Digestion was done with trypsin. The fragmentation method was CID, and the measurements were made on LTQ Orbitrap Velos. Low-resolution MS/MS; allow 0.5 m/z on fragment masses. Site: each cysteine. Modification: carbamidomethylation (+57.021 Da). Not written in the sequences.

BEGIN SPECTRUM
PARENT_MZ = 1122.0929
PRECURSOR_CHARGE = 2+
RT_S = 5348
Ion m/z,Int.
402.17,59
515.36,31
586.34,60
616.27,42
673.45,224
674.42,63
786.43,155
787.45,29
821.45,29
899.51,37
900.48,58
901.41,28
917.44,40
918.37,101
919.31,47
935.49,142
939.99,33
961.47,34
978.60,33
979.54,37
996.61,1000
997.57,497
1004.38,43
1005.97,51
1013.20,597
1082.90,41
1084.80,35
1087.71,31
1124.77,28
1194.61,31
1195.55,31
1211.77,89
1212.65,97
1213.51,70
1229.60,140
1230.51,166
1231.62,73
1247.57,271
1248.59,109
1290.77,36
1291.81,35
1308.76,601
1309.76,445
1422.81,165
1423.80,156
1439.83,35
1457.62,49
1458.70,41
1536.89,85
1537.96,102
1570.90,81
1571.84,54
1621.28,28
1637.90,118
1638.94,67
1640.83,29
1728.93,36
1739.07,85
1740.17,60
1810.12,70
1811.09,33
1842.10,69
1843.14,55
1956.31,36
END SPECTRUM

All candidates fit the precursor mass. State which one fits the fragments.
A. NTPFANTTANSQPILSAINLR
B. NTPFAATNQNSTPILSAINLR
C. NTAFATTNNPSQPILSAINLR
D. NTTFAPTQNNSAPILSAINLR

NTAFATTNNPSQPILSAINLR, choice C.

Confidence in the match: 0.99
Peak annotations:
996.61,y9
1308.76,y12
997.57,y9 M+1
1309.76,y12 M+1
1247.57,b12
673.45,y6
1230.51,b12-NH3
1422.81,y13
1423.80,y13 M+1
786.43,y7
935.49,b9
1229.60,b12-H2O
1637.90,y15
1248.59,b12 M+1
918.37,b9-NH3
1211.77,y11
1536.89,y14
1739.07,y16
1570.90,b15
1231.62,b12-NH3 M+1
1810.12,y17
1842.10,b18
1638.94,y15 M+1
674.42,y6 M+1
586.34,y5
1740.17,y16 M+1
402.17,y3
1843.14,b18 M+1
1571.84,b15 M+1
1457.62,b14
919.31,b9-NH3 M+1
1458.70,b14 M+1
917.44,b9-H2O
899.51,y8
1728.93,b17
1290.77,y12-H2O
1439.83,b14-H2O
1811.09,y17 M+1
978.60,y9-H2O
515.36,y4
821.45,b8
787.45,y7 M+1
1640.83,b16-NH3
1124.77,y10